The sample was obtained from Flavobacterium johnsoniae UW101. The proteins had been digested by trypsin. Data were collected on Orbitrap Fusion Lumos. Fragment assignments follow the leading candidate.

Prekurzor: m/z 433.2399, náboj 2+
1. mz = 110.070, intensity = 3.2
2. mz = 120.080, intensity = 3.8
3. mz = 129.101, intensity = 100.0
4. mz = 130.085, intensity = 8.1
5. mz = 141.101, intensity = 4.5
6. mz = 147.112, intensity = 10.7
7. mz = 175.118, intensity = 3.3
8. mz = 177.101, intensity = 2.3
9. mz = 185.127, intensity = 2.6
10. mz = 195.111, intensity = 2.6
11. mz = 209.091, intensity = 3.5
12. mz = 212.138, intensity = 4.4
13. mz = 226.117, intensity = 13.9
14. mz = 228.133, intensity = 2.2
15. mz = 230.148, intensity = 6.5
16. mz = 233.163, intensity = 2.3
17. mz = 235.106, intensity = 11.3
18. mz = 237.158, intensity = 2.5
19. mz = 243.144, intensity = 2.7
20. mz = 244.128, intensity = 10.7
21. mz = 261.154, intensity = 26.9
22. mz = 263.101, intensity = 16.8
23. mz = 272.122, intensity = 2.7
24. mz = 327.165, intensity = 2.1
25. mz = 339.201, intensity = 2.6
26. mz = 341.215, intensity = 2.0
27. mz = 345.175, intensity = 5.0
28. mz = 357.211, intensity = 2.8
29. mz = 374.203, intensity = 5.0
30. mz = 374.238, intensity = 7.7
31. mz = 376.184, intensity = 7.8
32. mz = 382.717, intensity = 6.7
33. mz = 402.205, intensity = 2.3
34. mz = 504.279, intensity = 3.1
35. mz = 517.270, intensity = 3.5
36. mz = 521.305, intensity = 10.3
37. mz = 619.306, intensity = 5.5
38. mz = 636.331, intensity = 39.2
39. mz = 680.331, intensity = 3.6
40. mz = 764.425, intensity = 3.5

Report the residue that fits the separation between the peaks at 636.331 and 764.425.
The observed gap, 128.094, agrees with the residue mass of lysine (K), 128.095.

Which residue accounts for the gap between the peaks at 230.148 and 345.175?
They sit 115.027 apart, and that matches aspartate (D) (residue mass 115.027).

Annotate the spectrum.
immonium F (120.080), y1-H2O (129.101), y1-NH3 (130.085), y1 (147.112), b2-H2O (212.138), int. LN (228.133), b2 (230.148), int. DF-CO (235.106), y2-H2O (243.144), y2-NH3 (244.128), y2 (261.154), int. DF (263.101), b3-H2O (327.165), b3 (345.175), y3-NH3 (357.211), y6-NH3 2+ (374.203), y3 (374.238), int. DFL (376.184), y6 2+ (382.717), y4-NH3 (504.279), y4 (521.305), y5-NH3 (619.306), y5 (636.331), y6 (764.425)

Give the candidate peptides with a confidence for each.
TKDFLNK (near certain)

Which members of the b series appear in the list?
b2 and b3.

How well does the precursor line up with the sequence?
Calculated m/z 433.2425 implies an error of -6.1 ppm.

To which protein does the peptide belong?
Uncharacterized protein (Fjoh_0627, A5FMA5), residues 168 to 174.

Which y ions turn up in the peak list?
y1, y2, y3, y4, y5 and y6.